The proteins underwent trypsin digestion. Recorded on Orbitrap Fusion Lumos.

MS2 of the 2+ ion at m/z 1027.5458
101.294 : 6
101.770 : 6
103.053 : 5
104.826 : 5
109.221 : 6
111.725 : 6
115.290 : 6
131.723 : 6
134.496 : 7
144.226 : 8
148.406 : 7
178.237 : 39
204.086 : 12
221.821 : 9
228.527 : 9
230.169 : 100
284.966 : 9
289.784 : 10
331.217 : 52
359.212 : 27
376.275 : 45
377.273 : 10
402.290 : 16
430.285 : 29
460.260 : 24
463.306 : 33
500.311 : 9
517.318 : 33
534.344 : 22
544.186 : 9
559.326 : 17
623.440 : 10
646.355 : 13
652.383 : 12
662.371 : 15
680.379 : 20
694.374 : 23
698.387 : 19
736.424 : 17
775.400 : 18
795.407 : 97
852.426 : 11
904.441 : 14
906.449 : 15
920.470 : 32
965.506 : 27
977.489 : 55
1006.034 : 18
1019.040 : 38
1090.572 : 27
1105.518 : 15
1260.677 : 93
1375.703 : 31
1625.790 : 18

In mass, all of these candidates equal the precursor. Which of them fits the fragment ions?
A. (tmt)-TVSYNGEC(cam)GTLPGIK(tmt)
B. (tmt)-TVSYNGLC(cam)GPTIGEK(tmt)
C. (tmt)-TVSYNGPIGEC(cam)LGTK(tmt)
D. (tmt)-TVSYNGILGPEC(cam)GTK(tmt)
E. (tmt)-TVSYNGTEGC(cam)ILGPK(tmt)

Result: D, (tmt)-TVSYNGILGPEC(cam)GTK(tmt).

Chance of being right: 90%
Peak labels: 230.169 = whole tag, 331.217 = b1, 376.275 = y1, 402.290 = a2, 430.285 = b2, 517.318 = b3, 534.344 = y3, 652.383 = a4, 662.371 = b4-H2O, 680.379 = b4, 694.374 = y4, 920.470 = y6, 977.489 = y7, 1019.040 = precursor-NH3^2, 1090.572 = y8, 1260.677 = y10